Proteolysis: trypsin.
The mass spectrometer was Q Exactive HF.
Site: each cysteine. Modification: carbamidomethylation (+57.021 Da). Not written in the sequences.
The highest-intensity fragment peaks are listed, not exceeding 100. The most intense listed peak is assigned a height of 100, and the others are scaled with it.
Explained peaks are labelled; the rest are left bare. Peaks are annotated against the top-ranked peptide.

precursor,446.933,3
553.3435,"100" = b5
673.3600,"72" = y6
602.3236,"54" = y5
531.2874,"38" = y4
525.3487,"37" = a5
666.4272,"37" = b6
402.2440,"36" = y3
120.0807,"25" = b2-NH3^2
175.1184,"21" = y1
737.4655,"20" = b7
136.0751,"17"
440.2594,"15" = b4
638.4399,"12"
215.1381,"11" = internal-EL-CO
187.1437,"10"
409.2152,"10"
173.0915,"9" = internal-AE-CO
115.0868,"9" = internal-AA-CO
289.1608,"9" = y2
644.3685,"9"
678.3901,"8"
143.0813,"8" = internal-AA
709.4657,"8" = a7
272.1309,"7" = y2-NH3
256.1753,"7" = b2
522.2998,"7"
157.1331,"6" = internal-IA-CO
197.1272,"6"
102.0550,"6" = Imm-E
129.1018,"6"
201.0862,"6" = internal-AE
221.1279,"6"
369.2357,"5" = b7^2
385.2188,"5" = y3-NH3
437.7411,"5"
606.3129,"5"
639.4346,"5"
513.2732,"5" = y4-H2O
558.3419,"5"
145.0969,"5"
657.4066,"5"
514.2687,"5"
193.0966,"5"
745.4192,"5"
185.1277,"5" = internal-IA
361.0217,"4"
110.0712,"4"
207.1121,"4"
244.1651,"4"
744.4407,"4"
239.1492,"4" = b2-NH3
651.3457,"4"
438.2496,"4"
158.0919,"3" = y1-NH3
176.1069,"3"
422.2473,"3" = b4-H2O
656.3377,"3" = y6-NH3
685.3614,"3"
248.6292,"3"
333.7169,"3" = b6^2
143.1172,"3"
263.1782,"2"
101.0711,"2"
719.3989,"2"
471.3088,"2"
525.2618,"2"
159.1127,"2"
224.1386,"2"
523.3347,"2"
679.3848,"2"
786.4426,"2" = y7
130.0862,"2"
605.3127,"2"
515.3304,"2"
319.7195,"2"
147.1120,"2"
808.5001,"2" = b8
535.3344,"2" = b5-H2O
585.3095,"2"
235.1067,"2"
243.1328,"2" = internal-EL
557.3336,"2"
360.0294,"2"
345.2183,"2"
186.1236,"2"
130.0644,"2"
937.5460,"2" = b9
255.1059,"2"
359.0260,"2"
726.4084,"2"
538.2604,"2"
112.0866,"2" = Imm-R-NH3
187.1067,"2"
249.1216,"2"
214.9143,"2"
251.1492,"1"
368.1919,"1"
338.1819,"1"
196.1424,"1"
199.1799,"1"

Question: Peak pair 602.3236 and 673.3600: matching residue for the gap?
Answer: A difference of 71.0364 is observed; it matches alanine (A), residue mass 71.0371.

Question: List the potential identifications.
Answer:
* VRPSIIAAELNR [99%]